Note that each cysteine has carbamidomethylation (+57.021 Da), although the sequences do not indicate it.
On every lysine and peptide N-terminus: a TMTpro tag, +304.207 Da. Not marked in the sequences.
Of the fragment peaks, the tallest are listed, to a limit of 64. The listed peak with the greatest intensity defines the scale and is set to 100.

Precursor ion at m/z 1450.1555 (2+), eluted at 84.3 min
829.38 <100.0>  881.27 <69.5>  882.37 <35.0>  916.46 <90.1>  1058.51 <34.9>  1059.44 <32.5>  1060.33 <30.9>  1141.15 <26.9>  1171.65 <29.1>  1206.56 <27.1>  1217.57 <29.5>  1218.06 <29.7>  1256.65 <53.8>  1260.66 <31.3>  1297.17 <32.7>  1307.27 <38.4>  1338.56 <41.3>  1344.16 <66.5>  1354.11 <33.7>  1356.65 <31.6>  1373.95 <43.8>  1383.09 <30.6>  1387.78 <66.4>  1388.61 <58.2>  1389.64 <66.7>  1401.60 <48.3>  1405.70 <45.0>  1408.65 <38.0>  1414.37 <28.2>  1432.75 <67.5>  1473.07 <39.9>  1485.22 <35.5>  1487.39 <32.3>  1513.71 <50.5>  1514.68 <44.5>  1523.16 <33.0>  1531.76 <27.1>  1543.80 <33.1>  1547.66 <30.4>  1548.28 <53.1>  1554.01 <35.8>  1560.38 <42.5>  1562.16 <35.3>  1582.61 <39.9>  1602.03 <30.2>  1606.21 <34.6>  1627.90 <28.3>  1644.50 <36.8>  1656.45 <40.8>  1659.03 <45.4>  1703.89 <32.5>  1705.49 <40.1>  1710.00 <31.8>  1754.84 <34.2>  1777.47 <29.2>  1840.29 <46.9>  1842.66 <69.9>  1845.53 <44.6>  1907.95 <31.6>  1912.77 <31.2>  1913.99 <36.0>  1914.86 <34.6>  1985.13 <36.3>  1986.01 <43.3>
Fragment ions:
829.38 y7
916.46 y8
1058.51 y10
1387.78 y13
881.27 b5
1912.77 b14
882.37 b5+i
1388.61 y13+i
Match: MACVDINECDEAEAASPLCVNAR
Certainty: 0.90
Modifications: only the fixed ones
Precursor mass error: +0.8 ppm
Intensity explained: 18%
Source protein: Latent-transforming growth factor beta-binding protein 4 (LTBP4, F7H9U3)
Location: 1570-1592
Protein's organism: Macaca mulatta

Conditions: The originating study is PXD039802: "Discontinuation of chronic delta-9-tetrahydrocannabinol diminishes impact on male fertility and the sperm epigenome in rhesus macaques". The sample under study is from Macaca mulatta. The sample: run type: fraction series; material: seminal fluid; mixed conditions: pre-THC, moderate THC, heavy THC and post-discontinuation samples plus pooled reference. Enzyme: trypsin. These spectra were measured on Orbitrap Fusion. Low-resolution MS/MS; allow 0.5 m/z on fragment masses.